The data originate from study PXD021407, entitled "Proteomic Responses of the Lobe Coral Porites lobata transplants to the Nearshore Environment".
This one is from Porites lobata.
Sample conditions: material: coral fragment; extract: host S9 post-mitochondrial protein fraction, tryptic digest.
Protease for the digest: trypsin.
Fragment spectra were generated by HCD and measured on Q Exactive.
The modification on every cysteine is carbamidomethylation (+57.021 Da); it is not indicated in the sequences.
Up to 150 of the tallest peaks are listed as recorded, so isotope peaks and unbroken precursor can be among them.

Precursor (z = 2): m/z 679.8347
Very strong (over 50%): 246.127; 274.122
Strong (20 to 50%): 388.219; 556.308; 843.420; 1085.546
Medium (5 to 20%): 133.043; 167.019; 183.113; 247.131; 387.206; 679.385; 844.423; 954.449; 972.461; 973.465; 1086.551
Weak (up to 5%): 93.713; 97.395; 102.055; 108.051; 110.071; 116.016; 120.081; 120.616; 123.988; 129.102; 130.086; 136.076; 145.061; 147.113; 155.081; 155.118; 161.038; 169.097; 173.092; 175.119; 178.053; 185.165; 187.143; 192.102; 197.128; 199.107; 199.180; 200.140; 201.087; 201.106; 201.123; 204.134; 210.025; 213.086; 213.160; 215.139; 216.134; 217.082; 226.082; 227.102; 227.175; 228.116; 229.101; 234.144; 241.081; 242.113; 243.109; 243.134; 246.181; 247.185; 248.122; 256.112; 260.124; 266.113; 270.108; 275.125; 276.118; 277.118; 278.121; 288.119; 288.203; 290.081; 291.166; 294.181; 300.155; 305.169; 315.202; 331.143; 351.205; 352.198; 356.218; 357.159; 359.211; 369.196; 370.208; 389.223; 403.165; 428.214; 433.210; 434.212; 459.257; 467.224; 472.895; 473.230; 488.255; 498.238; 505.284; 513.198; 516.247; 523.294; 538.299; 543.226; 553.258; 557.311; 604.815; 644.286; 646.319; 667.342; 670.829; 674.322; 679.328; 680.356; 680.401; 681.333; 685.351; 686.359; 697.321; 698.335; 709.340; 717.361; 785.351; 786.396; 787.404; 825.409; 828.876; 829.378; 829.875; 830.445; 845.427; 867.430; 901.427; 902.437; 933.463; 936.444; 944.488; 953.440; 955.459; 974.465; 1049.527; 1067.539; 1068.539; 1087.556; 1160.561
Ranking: {"CILEGTEPAPGSK": "99%"}
Modified residues: only the fixed ones | Calculated monoisotopic mass: 1357.6548 Da | Intensity explained: 77% | Backbone bonds with an ion: 11 of 12 | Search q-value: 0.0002 | Measured neutral mass: 1357.655 Da
Annotation:
immonium E 102.06
y1-H2O 129.10
y1-NH3 130.09
a1 133.04
internal GS 145.06
y1 147.11
internal PG 155.08
internal PA 169.10
internal EP-CO 199.11
internal IL-CO 199.18
internal LE-CO 215.14
y2-H2O 216.13
internal EP 227.10
internal IL 227.18
y2 234.14
internal PGS 242.11
internal LE 243.13
a2 246.13
a2 iso1 247.13
b2-H2O 256.11
internal EGT-H2O 270.11
b2 274.12
b2 iso1 275.13
internal EGT 288.12
y3 291.17
internal LEG 300.16
internal ILE 356.22
a3 359.21
b3-H2O 369.20
y4-H2O 370.21
b3 387.21
y4 388.22
y4 iso1 389.22
y5 459.26
a4 488.26
b4-H2O 498.24
b4 516.25
y6-H2O 538.30
y6 556.31
y6 iso1 557.31
a6 646.32
y7-H2O 667.34
precursor-H2O++ 670.83
b6 674.32
y7 685.35
y7 iso1 686.36
b7-H2O 785.35
y8 786.40
y8 iso1 787.40
y9-H2O 825.41
y9 843.42
y9 iso1 844.42
y9 iso2 845.43
b9-H2O 953.44
y10-H2O 954.45
y10-H2O iso1 955.46
y10 972.46
y10 iso1 973.47
y10 iso2 974.47
y11-H2O 1067.54
y11-H2O iso1 1068.54
y11 1085.55
y11 iso1 1086.55
y11 iso2 1087.56